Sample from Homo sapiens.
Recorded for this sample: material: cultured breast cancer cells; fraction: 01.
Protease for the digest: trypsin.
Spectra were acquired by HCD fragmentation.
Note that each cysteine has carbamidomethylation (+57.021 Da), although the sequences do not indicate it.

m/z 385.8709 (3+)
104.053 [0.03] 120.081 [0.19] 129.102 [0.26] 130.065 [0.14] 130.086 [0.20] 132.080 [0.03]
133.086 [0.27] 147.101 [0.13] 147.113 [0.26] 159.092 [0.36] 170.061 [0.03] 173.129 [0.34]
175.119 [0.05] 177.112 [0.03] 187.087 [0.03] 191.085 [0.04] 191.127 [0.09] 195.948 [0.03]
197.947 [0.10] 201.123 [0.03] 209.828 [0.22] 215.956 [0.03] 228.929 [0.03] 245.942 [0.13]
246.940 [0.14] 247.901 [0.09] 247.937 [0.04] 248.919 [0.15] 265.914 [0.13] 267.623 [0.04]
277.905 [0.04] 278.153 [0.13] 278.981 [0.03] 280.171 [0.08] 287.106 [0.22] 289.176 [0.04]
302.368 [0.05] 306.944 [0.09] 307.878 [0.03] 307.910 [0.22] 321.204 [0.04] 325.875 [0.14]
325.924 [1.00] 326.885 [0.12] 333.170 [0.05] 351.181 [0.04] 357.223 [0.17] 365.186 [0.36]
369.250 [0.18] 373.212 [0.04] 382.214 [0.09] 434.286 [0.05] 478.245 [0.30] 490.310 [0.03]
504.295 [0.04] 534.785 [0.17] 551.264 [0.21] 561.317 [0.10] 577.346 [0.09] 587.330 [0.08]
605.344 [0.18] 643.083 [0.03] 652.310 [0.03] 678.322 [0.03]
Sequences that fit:
* SLRFTWSMK: 99%
Monoisotopic mass: 1154.5906 Da | Error: +0.2 ppm | Bonds covered: 8 of 8 | Measured neutral mass: 1154.591 Da | Order not shown by the fragments: none
Annotation:
104.053 [0.03][Imm-M] 120.081 [0.19][Imm-F] 129.102 [0.26][y1-H2O] 130.065 [0.14][?] 130.086 [0.20][y1-NH3] 132.080 [0.03][?]
133.086 [0.27][?] 147.101 [0.13][?] 147.113 [0.26][y1] 159.092 [0.36][Imm-W] 170.061 [0.03][?] 173.129 [0.34][a2]
175.119 [0.05][?] 177.112 [0.03][?] 187.087 [0.03][?] 191.085 [0.04][?] 191.127 [0.09][?] 195.948 [0.03][?]
197.947 [0.10][?] 201.123 [0.03][b2] 209.828 [0.22][?] 215.956 [0.03][?] 228.929 [0.03][?] 245.942 [0.13][?]
246.940 [0.14][?] 247.901 [0.09][?] 247.937 [0.04][?] 248.919 [0.15][?] 265.914 [0.13][?] 267.623 [0.04][y4-NH3++]
277.905 [0.04][?] 278.153 [0.13][y2] 278.981 [0.03][?] 280.171 [0.08][?] 287.106 [0.22][?] 289.176 [0.04][?]
302.368 [0.05][?] 306.944 [0.09][?] 307.878 [0.03][?] 307.910 [0.22][?] 321.204 [0.04][?] 325.875 [0.14][?]
325.924 [1.00][?] 326.885 [0.12][?] 333.170 [0.05][?] 351.181 [0.04][?] 357.223 [0.17][b3] 365.186 [0.36][y3]
369.250 [0.18][?] 373.212 [0.04][?] 382.214 [0.09][?] 434.286 [0.05][?] 478.245 [0.30][y7++] 490.310 [0.03][?]
504.295 [0.04][b4] 534.785 [0.17][y8++] 551.264 [0.21][y4] 561.317 [0.10][?] 577.346 [0.09][a5] 587.330 [0.08][b5-H2O]
605.344 [0.18][b5] 643.083 [0.03][?] 652.310 [0.03][y5] 678.322 [0.03][?]